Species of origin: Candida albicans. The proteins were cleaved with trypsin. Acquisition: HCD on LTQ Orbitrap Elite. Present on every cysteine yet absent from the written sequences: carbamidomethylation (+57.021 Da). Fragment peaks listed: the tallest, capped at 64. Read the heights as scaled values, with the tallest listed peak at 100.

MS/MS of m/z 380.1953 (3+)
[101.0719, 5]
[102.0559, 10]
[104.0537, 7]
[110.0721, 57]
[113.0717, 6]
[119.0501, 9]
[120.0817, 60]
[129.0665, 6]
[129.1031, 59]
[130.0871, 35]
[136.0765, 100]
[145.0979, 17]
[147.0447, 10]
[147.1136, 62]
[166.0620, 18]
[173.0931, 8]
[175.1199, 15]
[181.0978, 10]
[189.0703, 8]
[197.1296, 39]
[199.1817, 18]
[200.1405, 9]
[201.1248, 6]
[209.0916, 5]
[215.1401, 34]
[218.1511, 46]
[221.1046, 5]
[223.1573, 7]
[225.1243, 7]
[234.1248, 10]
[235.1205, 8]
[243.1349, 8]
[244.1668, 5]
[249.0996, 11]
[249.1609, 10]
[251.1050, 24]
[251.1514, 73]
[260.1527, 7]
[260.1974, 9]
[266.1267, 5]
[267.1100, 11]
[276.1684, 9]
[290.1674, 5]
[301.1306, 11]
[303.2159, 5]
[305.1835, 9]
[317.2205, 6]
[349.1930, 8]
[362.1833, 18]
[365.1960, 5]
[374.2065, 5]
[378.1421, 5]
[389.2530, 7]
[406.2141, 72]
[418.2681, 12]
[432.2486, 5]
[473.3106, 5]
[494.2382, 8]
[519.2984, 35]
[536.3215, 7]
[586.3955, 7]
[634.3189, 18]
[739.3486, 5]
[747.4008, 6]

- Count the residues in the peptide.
  A total of 9 residues.

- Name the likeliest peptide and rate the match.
  DYLLDSEKR 90%

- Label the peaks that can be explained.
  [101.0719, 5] ?
[102.0559, 10] imm. E
[104.0537, 7] ?
[110.0721, 57] ?
[113.0717, 6] ?
[119.0501, 9] ?
[120.0817, 60] ?
[129.0665, 6] ?
[129.1031, 59] ?
[130.0871, 35] ?
[136.0765, 100] imm. Y
[145.0979, 17] ?
[147.0447, 10] ?
[147.1136, 62] ?
[166.0620, 18] ?
[173.0931, 8] ?
[175.1199, 15] y1
[181.0978, 10] ?
[189.0703, 8] ?
[197.1296, 39] ?
[199.1817, 18] ?
[200.1405, 9] ?
[201.1248, 6] ?
[209.0916, 5] ?
[215.1401, 34] ?
[218.1511, 46] ?
[221.1046, 5] ?
[223.1573, 7] ?
[225.1243, 7] ?
[234.1248, 10] ?
[235.1205, 8] ?
[243.1349, 8] ?
[244.1668, 5] ?
[249.0996, 11] ?
[249.1609, 10] ?
[251.1050, 24] a2
[251.1514, 73] ?
[260.1527, 7] y4++
[260.1974, 9] ?
[266.1267, 5] ?
[267.1100, 11] ?
[276.1684, 9] ?
[290.1674, 5] ?
[301.1306, 11] ?
[303.2159, 5] y2
[305.1835, 9] ?
[317.2205, 6] ?
[349.1930, 8] ?
[362.1833, 18] ?
[365.1960, 5] y6-H2O++
[374.2065, 5] y6++
[378.1421, 5] ?
[389.2530, 7] ?
[406.2141, 72] ?
[418.2681, 12] ?
[432.2486, 5] ?
[473.3106, 5] ?
[494.2382, 8] ?
[519.2984, 35] y4
[536.3215, 7] ?
[586.3955, 7] ?
[634.3189, 18] y5
[739.3486, 5] ?
[747.4008, 6] y6

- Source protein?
  I-AAA protease (YME1, A0A1D8PME0), residues 609 to 617.

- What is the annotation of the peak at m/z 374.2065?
  The identity of the m/z 374.2065 peak is y6++: the last 6 residues (LDSEKR), charge 2+.